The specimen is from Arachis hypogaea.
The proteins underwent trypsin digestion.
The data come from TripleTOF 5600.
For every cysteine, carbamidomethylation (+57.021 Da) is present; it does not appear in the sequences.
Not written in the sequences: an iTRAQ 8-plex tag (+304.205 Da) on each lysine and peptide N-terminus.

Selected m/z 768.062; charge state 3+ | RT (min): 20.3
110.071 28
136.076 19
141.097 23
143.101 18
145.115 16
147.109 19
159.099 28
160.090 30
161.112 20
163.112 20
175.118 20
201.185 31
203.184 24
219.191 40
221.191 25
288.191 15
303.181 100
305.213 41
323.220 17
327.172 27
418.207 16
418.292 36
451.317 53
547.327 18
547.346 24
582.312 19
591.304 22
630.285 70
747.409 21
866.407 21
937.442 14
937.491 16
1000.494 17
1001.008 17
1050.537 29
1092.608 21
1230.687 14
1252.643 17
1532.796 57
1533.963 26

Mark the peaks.
Imm-H 110.07, y1 175.12, y2 303.18, cleaved tag 305.21, y3 418.21, b1 418.29, b2 547.35, y5 630.29, y7 866.41, y8 937.44, b16²⁺ 1000.49, y9 1050.54, b9 1252.64

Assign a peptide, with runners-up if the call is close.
{"IETM(ox)LGDTAIAVHPDDQR": "99%"}

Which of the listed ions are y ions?
y1, y2, y3, y5, y7, y8 and y9.

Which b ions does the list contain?
b1, b2, b9 and b16.

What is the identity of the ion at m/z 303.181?
Assignment for m/z 303.181: y2, i.e. the last 2 residues (QR), charge 1+.

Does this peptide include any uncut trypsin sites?
Count: 0.